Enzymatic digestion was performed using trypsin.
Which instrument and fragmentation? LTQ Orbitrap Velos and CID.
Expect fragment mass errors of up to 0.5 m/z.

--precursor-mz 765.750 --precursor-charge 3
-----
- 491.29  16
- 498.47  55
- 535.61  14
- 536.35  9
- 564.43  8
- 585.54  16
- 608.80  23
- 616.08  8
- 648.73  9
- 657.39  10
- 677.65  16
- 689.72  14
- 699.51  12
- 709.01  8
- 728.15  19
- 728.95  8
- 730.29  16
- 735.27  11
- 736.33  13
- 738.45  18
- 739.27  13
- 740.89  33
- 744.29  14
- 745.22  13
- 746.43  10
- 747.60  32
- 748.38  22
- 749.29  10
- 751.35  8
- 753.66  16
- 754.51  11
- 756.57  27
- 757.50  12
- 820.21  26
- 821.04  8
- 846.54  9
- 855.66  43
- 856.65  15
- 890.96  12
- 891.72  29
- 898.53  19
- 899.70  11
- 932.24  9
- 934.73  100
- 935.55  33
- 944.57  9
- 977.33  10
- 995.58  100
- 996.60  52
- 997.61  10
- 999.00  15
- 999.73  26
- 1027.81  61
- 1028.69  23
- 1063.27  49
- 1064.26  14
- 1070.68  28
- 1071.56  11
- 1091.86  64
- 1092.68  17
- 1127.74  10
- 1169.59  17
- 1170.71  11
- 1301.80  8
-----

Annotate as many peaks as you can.
y9 at 898.53; y10 +P at 995.58; y10++ at 498.47; y14++ at 677.65; y17++ +IAT at 820.21; y18++ +A at 855.66; y19++ +A at 890.96; y20++ +S at 934.73; y21++ +E at 999.00; y22++ +G at 1027.81; y23++ +A at 1063.27; y24++ +G at 1091.86; b8 at 657.39; b14 at 1169.59; b14++ at 585.54; b16++ +MP at 699.51; b17++ +P at 747.60; b12-H2O++ at 491.29; y15++ or y24+++ at 728.15; y9 isotope at 899.70; y10 isotope at 996.60; b14 isotope at 1170.71

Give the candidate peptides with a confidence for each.
IGAGESAAIATGAVMPPGADAVIKK (prob. 99%)